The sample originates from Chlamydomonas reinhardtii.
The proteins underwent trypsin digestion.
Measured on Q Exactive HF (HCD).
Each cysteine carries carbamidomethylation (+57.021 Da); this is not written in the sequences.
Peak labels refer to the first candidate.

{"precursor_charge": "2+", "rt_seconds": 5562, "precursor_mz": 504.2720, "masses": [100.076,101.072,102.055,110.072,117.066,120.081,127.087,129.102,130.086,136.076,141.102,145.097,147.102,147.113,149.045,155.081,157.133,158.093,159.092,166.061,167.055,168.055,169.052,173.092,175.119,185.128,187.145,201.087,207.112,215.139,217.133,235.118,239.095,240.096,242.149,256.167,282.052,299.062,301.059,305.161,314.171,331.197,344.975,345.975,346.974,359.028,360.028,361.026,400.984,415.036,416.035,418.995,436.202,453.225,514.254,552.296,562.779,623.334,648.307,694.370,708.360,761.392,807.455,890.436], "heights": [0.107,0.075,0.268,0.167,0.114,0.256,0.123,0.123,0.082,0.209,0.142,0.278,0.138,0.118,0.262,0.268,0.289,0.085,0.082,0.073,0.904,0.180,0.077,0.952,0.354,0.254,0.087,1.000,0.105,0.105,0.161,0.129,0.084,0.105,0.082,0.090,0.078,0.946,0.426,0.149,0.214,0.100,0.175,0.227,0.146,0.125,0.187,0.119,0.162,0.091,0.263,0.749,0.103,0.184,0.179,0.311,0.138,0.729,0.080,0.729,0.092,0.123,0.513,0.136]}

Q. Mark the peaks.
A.
y1+ 175.119
y3+ 453.225
y4+ 552.296
y5+ 623.334
y6+ 694.370
y7+ 807.455
b2+ 201.087
b3+ 314.171
y1-NH3+ 158.093
y2-NH3+ 305.161
y3-NH3+ 436.202
a2+ 173.092
int AAV 242.149
int LAA 256.167
immonium E 102.055
immonium F 120.081

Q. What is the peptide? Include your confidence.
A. AELAAVMFR
Reliability: 99%

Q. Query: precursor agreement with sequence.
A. Calculation gives m/z 504.2708, hence an error of +2.4 ppm.

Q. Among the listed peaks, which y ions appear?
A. y1, y3, y4, y5, y6 and y7.